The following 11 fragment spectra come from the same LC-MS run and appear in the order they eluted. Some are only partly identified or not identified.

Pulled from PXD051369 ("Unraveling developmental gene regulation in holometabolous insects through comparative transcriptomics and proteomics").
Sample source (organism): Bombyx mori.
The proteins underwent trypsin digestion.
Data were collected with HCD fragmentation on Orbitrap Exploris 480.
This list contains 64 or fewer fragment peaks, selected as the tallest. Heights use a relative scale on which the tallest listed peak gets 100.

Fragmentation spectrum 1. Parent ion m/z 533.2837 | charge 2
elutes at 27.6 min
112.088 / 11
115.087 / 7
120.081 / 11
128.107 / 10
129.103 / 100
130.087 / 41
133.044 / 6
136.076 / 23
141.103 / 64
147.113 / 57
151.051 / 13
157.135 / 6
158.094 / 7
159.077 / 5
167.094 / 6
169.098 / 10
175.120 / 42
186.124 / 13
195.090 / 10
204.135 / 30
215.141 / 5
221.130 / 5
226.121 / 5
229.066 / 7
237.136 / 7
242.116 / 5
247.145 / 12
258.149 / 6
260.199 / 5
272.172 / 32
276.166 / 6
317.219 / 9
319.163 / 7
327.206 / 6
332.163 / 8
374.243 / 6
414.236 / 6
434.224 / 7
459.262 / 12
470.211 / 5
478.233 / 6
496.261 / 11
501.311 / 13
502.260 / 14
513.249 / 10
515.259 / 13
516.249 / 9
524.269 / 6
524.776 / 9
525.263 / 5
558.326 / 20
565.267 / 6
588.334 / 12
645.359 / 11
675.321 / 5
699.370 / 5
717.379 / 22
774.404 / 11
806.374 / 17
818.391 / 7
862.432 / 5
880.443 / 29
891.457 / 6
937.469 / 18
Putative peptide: K[Carbamidomethyl]YESPSGIK
Probability correct: 50%
Alternatives: [Carbamidomethyl]-KYESPSGIK (confidence 25%); other (confidence 25%)
Too few site-determining ions to place the modification firmly.
Labelled peaks for the leading candidate: y1-H2O (129.103), y1-NH3 (130.087), imm. Y (136.076), y1 (147.113), int. PSG (242.116), y2 (260.199), y3 (317.219), b2-NH3 (332.163), b3 (478.233), y5 (501.311), precursor-NH3²⁺ (524.776), b4 (565.267), y6 (588.334), y7-H2O (699.370), y7 (717.379), b7 (806.374), y8-H2O (862.432), y8 (880.443)

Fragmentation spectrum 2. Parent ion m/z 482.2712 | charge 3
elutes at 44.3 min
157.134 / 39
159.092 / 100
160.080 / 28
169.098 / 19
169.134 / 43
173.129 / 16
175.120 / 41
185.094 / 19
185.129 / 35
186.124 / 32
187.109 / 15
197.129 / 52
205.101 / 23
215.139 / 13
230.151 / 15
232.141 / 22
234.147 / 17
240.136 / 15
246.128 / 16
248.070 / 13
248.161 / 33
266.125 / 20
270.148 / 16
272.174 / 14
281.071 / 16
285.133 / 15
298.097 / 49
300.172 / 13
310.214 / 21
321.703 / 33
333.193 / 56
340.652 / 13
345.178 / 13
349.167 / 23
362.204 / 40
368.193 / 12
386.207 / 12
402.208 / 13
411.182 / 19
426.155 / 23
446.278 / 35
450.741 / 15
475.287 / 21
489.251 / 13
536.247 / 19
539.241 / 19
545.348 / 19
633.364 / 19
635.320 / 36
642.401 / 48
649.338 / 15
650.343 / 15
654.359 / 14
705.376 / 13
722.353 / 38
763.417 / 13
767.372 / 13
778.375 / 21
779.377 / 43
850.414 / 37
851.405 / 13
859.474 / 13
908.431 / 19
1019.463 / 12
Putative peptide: MTK[Carbamidomethyl]AAKDPVLWK
Probability correct: 25%
Alternatives: other (confidence 75%)
Labelled peaks: imm. W (159.092), a2 (205.101), int. PVL (310.214), y5²⁺ (321.703), y2 (333.193), int. AAKD (386.207), b7²⁺ (402.208), y3 (446.278), b4 (489.251), y4 (545.348), y5 (642.401)

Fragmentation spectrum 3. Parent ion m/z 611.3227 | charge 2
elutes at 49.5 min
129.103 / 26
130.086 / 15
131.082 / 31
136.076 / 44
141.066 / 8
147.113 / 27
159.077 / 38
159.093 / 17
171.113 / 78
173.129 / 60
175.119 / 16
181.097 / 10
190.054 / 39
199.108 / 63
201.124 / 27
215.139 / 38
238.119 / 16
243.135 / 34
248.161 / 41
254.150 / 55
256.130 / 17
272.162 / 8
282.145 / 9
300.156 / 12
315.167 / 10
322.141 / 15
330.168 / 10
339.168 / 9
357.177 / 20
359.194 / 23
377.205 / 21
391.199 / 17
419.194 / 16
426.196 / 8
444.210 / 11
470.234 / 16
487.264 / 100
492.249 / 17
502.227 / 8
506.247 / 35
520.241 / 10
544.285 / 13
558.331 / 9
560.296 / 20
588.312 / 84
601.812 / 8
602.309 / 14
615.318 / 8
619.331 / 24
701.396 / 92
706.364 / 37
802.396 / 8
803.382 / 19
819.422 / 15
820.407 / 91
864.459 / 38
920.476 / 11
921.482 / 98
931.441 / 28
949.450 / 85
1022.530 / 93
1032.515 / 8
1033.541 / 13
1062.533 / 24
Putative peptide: TPTGYLTPASGR as its M+1 isotope
Probability correct: 99%
PTMs: none; Calculated mass: 1219.6197 Da; Explained intensity: 55%
Labelled peaks: int. TG-CO (131.082), imm. Y (136.076), int. TG-H2O (141.066), int. TG (159.077), a2 (171.113), y1 (175.119), b2-H2O (181.097), b2 (199.108), int. LT (215.139), int. PTG-H2O (238.119), int. PTG (256.130), a3 (272.162), b3-H2O (282.145), b3 (300.156), int. TGY (322.141), b4-H2O (339.168), b4 (357.177), int. PTGY (419.194), y5-NH3 (470.234), y5 (487.264), a5 (492.249), b5-H2O (502.227), b5 (520.241), y11²⁺ (560.296), y6 (588.312), precursor-H2O²⁺ (601.812), precursor-NH3²⁺ (602.309), b6-H2O (615.318), y7 (701.396), y8 (864.459), y9 (921.482), y10 (1022.530)

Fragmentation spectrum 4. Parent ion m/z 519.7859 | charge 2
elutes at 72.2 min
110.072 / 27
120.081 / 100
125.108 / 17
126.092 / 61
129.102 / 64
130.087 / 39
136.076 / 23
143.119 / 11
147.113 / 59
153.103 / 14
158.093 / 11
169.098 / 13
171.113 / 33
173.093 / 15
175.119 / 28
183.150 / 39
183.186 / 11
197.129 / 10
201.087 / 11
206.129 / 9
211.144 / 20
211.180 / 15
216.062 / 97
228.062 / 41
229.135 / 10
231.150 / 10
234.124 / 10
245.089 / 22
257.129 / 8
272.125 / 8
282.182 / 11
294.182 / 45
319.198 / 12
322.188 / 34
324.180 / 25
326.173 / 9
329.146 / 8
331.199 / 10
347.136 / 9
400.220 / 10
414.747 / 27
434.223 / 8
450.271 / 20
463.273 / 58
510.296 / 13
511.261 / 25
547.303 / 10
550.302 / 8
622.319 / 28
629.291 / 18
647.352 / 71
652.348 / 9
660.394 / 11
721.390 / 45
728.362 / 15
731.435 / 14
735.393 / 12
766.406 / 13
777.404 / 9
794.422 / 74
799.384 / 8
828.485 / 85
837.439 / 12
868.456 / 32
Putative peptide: [Acetyl]-KFVGDGVFK
Probability correct: 90%
PTMs: acetylation on the N-terminus; Calculated mass: 1037.5546 Da; Explained intensity: 33%; Organism: Bombyx mori
Labelled peaks: imm. F (120.081), y1-H2O (129.102), y1-NH3 (130.087), a1 (143.119), y1 (147.113), b1 (171.113), int. VGD (272.125), y2 (294.182), int. VGDG (329.146), b3-NH3 (400.220), y4 (450.271), y6 (622.319), b6-NH3 (629.291), y7 (721.390), b7-NH3 (728.362), y8 (868.456)

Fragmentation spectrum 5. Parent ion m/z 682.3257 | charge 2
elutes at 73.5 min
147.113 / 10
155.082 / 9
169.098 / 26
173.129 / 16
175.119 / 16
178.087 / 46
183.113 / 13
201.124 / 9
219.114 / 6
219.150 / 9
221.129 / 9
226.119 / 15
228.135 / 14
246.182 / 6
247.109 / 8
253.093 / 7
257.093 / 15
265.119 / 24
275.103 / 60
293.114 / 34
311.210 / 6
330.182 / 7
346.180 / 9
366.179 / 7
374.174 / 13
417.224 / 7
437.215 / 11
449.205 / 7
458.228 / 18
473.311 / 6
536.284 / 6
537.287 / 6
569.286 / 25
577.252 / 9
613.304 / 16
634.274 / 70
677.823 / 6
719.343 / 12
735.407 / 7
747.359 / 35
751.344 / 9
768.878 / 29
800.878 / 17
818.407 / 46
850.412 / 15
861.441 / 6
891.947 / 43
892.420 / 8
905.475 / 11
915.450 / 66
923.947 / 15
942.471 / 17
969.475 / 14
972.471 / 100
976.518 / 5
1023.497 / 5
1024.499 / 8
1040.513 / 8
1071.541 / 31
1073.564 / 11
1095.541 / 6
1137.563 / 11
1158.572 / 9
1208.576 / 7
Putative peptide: [Acetyl]-YSVGPALGC[Carbamidomethyl]AGGGR
Probability correct: 85%
Alternatives: other (confidence 15%)
PTMs: acetylation on the N-terminus and carbamidomethylation on C9; Calculated mass: 1362.6350 Da; Explained intensity: 53%
Labelled peaks: int. GP (155.082), int. PA (169.098), y1 (175.119), a1 (178.087), int. GPA (226.119), a2 (265.119), b2-H2O (275.103), b2 (293.114), y4 (346.180), b3-H2O (374.174), y5 (417.224), b4 (449.205), y10²⁺ (458.228), y6 (577.252), y7 (634.274), y8 (747.359), y10 (915.450), y11 (972.471), y12 (1071.541), y13 (1158.572)

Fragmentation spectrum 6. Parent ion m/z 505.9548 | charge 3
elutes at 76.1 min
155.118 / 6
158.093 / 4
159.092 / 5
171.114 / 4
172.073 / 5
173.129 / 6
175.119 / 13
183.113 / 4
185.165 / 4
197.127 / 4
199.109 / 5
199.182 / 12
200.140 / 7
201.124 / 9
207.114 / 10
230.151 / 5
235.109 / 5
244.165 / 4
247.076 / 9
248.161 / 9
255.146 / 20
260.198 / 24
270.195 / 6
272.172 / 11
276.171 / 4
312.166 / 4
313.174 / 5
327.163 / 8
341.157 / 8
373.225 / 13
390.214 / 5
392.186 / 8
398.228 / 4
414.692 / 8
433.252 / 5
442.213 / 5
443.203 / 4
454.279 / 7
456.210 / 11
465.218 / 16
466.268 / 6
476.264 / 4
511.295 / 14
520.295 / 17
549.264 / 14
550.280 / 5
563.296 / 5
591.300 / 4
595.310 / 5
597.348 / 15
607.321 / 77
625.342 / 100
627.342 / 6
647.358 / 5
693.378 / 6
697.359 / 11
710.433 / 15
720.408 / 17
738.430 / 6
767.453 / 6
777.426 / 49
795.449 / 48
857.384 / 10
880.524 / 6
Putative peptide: RLPSGNIGISFTPR as its M+1 isotope
Probability correct: 99%
PTMs: none; Calculated mass: 1513.8365 Da; Explained intensity: 66%
Labelled peaks: y1-NH3 (158.093), int. IG (171.114), int. GN (172.073), int. IS-CO (173.129), y1 (175.119), int. IS-H2O (183.113), int. TP (199.109), int. IS (201.124), int. SF-CO (207.114), int. SF (235.109), y2-NH3 (255.146), b2 (270.195), y2 (272.172), b6²⁺ (313.174), y3 (373.225), b8²⁺ (398.228), b4 (454.279), b5 (511.295), y4 (520.295), a6 (597.348), y5 (607.321), b6 (625.342), a7 (710.433), y6 (720.408), b7 (738.430), a8 (767.453), y7 (777.426), b8 (795.449)

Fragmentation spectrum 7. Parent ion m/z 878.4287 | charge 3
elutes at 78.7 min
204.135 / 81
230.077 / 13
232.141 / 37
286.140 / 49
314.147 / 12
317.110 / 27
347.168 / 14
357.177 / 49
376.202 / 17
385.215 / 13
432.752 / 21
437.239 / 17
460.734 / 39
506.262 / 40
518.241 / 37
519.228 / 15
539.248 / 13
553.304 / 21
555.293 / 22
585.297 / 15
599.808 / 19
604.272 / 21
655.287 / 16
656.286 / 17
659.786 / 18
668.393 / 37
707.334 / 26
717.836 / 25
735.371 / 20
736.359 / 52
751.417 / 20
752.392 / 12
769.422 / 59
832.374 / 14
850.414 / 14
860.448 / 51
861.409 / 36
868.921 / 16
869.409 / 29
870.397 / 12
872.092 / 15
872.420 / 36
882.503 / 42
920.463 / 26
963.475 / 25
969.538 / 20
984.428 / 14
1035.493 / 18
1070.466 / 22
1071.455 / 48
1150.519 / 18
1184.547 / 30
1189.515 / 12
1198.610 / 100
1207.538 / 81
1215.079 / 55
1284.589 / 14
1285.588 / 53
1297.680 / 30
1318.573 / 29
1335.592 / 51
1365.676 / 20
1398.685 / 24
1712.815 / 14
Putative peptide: [Carbamyl]-RDGLALTLSNDVQGDDGRPAYGDGK
Probability correct: 25%
Alternatives: other (confidence 75%)
Labelled peaks: y2 (204.135), int. GDG (230.077), int. DGL (286.140), int. SND (317.110), int. DGLA (357.177), y9²⁺ (460.734), y10²⁺ (518.241), y5 (539.248), y12²⁺ (604.272), y13-NH3²⁺ (659.786), y7 (707.334), y14²⁺ (717.836), y16²⁺ (832.374), precursor-H2O³⁺ (872.420), y9 (920.463), y10 (1035.493), y11 (1150.519), y12-H2O (1189.515), y12 (1207.538), y13-NH3 (1318.573), y13 (1335.592)

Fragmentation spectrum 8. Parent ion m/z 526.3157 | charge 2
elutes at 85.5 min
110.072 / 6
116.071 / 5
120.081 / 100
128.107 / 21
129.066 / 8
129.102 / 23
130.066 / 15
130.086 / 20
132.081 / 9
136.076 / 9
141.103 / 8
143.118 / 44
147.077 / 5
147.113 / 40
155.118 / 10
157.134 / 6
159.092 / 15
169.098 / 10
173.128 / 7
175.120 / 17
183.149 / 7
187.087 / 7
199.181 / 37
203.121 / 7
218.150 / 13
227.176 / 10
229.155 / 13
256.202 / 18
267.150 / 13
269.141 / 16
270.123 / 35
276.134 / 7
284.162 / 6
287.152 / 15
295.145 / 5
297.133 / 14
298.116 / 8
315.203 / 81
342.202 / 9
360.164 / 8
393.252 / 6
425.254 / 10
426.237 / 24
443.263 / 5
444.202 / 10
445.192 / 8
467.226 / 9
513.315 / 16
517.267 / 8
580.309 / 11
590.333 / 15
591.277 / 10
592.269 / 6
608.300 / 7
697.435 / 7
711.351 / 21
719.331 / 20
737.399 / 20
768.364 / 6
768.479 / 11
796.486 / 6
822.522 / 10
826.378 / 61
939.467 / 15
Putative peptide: [Acetyl]-LQAAIPAAVR
Probability correct: 40%
Alternatives: other (confidence 60%)
Labelled peaks: a1 (128.107), y1 (175.120), b2 (284.162), b4 (426.237), y5 (513.315), y7 (697.435), y8 (768.479)

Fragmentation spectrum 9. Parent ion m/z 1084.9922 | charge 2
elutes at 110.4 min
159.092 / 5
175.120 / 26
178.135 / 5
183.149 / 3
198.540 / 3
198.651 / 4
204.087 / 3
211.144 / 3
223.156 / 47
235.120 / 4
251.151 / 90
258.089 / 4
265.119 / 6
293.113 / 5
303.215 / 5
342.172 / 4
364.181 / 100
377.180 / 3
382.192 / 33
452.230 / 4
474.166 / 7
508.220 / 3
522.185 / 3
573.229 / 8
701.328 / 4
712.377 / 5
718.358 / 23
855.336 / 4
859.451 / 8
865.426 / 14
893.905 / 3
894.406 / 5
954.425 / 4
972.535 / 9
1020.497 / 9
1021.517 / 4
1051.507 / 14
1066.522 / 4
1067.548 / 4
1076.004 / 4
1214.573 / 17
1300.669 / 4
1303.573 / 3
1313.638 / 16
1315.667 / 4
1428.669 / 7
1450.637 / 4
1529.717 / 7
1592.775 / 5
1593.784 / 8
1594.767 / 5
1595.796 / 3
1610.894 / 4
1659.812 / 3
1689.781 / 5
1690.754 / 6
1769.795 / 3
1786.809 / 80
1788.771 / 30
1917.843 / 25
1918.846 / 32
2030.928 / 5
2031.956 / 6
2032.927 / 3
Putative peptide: HLMPC[Carbamidomethyl]TDVYWFPLMSDR as its M+1 isotope
Probability correct: 99%
PTMs: carbamidomethylation on C5; Calculated mass: 2166.9689 Da; Explained intensity: 75%
Labelled peaks: imm. W (159.092), y1 (175.120), int. PL-CO (183.149), int. PL (211.144), a2 (223.156), b2 (251.151), b3-H2O (364.181), y3 (377.180), b3 (382.192), int. PC[Carbamidomethyl]TD (474.166), y4 (508.220), y6-NH3 (701.328), y6 (718.358), y7 (865.426), y14²⁺ (893.905), y14²⁺ M+1 (894.406), b8 (954.425), y8 (1051.507), y9 (1214.573), b10 (1303.573), y10 (1313.638), y11 (1428.669), b11 (1450.637), y12 (1529.717), y14 (1786.809), y15 (1917.843), y15 M+1 (1918.846), y16 (2030.928)

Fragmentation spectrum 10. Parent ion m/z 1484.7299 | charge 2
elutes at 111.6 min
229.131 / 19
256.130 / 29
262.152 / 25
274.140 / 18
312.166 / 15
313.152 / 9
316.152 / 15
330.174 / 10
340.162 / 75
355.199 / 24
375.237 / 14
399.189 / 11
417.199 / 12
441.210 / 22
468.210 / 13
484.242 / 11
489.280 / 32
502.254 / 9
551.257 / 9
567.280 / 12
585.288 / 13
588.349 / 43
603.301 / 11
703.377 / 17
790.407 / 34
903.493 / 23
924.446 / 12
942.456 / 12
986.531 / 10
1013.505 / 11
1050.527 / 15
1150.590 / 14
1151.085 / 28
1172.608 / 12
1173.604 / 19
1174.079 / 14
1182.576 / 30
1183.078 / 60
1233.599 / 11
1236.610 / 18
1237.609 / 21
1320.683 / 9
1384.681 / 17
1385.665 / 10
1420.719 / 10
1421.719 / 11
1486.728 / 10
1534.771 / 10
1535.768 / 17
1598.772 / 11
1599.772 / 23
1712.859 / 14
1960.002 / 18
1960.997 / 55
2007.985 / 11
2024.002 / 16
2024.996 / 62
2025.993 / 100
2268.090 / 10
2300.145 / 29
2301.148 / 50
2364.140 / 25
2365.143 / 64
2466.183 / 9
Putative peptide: SVSVETPGGQPNTLN[Deamidated]TFWM[Oxidation]LSDVNLSR as its M+2 isotope
Probability correct: 75%
Alternatives: SVSVETPGGQPN[Deamidated]TLNTFWM[Oxidation]LSDVNLSR as its M+2 isotope (confidence 15%)
Labelled peaks for the leading candidate: b3-H2O (256.130), y2 (262.152), b3 (274.140), int. PNT (313.152), int. SVE (316.152), int. QPN (340.162), b4-H2O (355.199), y3 (375.237), int. SVET (417.199), int. QPNT (441.210), b5-H2O (484.242), y4 (489.280), b5 (502.254), int. PGGQPN (551.257), b6-H2O (585.288), y5 (588.349), b6 (603.301), y6 (703.377), y7 (790.407), y8 (903.493), b10-H2O (924.446), b10 (942.456), y9-CH4SO (986.531), y9 (1050.527), y10-CH4SO (1172.608), y10-CH4SO M+1 (1173.604), y21²⁺ (1182.576), y21²⁺ M+1 (1183.078), y10 (1236.610), y10 M+1 (1237.609), y12-CH4SO (1420.719), y12-CH4SO M+1 (1421.719), y13 (1599.772), y14 (1712.859), y17-CH4SO (1960.997), y17 (2024.996), y17 M+1 (2025.993), y21-CH4SO (2300.145), y21-CH4SO M+1 (2301.148), y21 (2364.140), y21 M+1 (2365.143)

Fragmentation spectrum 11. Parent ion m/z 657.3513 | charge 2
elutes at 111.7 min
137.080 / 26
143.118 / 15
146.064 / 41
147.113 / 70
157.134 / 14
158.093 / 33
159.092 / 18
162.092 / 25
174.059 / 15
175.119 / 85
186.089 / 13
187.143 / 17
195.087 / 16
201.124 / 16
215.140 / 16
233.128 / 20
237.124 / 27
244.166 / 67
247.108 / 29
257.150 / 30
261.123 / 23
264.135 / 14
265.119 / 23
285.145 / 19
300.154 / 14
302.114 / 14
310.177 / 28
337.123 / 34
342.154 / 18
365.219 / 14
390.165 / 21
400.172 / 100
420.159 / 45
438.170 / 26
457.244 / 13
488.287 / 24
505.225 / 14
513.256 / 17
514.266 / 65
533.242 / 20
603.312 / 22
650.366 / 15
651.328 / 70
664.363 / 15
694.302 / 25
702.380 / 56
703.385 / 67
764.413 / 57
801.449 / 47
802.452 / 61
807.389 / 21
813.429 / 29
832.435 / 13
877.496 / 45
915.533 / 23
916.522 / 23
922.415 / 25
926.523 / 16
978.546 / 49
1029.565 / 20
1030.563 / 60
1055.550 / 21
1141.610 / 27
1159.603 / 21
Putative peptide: [Acetyl]-LEDLVVDVVDR
Probability correct: 85%
Alternatives: other (confidence 15%)
PTMs: acetylation on the N-terminus; Calculated mass: 1312.6874 Da; Explained intensity: 23%; Organism: Bombyx mori
Labelled peaks: y1-NH3 (158.093), y1 (175.119), a2 (257.150), b2 (285.145), b3 (400.172), y4 (488.287), b4 (513.256), y5 (603.312), y6 (702.380), y7 (801.449), y9 (1029.565)